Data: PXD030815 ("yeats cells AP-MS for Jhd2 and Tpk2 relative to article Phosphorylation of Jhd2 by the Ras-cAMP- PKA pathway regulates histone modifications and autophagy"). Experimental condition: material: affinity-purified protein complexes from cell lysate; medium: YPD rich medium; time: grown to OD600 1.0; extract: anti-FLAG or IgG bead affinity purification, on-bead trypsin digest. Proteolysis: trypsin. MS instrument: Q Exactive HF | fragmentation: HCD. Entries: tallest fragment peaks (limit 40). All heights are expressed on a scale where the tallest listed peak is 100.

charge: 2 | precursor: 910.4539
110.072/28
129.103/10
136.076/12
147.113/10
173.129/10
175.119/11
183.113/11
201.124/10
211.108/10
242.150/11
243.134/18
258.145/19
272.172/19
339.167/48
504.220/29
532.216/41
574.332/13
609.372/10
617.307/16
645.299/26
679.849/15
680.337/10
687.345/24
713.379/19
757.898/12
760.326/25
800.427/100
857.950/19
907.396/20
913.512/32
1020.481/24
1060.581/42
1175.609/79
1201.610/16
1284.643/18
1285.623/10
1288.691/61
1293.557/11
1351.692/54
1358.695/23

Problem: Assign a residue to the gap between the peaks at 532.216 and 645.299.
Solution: The residue mass of leucine or isoleucine (L/I) is 113.084, which matches the gap of 113.083.

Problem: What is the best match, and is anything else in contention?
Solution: SGSYHLDFLPETANIR
Reliability: 0.99

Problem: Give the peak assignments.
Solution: imm H = 110.072, imm Y = 136.076, y1 = 175.119, a5 = 504.220, b5 = 532.216, y5 = 574.332, a6 = 617.307, b6 = 645.299, y12 2+ = 713.379, b7 = 760.326, y7 = 800.427, b8 = 907.396, y8 = 913.512, b9 = 1020.481, y9 = 1060.581, y10 = 1175.609, y11 = 1288.691

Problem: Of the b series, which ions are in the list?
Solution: b5, b6, b7, b8 and b9.

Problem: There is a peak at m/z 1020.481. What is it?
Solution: mz=1020.481; ion=b9; description=the first 9 residues (SGSYHLDFL), charge 1+

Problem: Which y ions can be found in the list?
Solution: y1, y5, y7, y8, y9, y10, y11 and y12.